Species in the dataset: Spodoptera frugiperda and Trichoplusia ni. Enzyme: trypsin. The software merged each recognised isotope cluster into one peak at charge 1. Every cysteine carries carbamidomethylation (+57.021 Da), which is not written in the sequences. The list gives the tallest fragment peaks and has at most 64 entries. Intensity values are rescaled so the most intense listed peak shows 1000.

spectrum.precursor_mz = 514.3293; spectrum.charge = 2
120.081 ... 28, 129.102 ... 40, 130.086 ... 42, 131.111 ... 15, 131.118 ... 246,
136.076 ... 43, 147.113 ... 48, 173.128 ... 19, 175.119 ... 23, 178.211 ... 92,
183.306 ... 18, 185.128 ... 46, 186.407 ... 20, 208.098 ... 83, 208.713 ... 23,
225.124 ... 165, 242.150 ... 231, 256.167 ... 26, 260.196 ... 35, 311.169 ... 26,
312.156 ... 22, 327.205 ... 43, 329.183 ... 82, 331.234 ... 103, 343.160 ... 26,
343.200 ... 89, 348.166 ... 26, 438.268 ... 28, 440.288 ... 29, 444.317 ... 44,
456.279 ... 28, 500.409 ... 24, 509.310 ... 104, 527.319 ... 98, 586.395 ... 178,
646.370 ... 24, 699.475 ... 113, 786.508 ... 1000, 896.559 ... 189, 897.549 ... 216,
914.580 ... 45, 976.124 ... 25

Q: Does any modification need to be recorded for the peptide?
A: No, there is none to report.

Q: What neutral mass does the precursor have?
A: Result 1026.644 Da; calc: (m/z − 1.00728) × 2.

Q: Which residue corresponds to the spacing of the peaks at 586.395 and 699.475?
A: gap=113.080; residue=leucine or isoleucine (L/I); residue mass=113.084

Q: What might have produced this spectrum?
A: LQSLAALALK [high, 99%]

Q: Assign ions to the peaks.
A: 786.508 -> y8, 242.150 -> b2, 897.549 -> y9-NH3, 896.559 -> y9-H2O, 586.395 -> y6, 225.124 -> b2-NH3, 699.475 -> y7, 331.234 -> y3, 343.200 -> int(SLAA), 329.183 -> b3, 147.113 -> y1, 185.128 -> int(LA), 444.317 -> y4, 327.205 -> int(AALA), 130.086 -> y1-NH3, 129.102 -> y1-H2O, 260.196 -> y2, 311.169 -> b3-H2O, 256.167 -> int(LAA), 312.156 -> b3-NH3

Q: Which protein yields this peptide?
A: Alkaline phosphatase (LOC113503650, A0A7E5WL55, Trichoplusia ni), residues 140 to 149.

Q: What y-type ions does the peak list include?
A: y1, y2, y3, y4, y6, y7 and y8.

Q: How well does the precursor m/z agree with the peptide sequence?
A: m/z calculated: 514.3291. Resulting error: +0.3 ppm.